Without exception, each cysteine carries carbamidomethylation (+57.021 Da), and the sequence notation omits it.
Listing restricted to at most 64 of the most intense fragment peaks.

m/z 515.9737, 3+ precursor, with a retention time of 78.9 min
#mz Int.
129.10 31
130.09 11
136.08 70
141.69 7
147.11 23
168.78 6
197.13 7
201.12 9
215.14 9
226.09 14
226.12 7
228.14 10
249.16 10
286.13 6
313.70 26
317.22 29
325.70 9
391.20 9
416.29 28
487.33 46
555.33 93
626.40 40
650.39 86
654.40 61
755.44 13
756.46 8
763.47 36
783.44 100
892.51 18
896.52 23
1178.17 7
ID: LRDLGVELYAVGIK (prob. 99%)
Modified residues: none
Elemental formula: C71H120N18O20
Theoretical neutral mass: 1544.8926 Da
Error: +4.3 ppm
Intensity explained: 86%
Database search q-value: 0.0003
From protein: Collagen alpha-1(XII) chain isoform X1 (COL12A1, A0ABM5GDJ7)
Position in protein: 1322-1335
Measured neutral mass: 1544.899 Da
Stretches of unproven order: L1-G5, G12-I13
Assigned peaks: 129.10: y1-H2O, 130.09: y1-NH3, 136.08: immonium Y, 147.11: y1, 228.14: AVG internal, 317.22: y3, 325.70: y6++, 391.20: YAVG internal, 416.29: y4, 487.33: y5, 555.33: b5, 626.40: a6, 650.39: y6, 654.40: b6, 755.44: a7, 763.47: y7, 783.44: b7, 892.51: y8, 896.52: b8

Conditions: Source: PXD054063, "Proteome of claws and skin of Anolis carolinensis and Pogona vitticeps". Species listed for the study: Anolis carolinensis and Pogona vitticeps. Sample details: material: back skin. The protease used was trypsin. How were the spectra acquired? On Orbitrap Exploris 480, using HCD.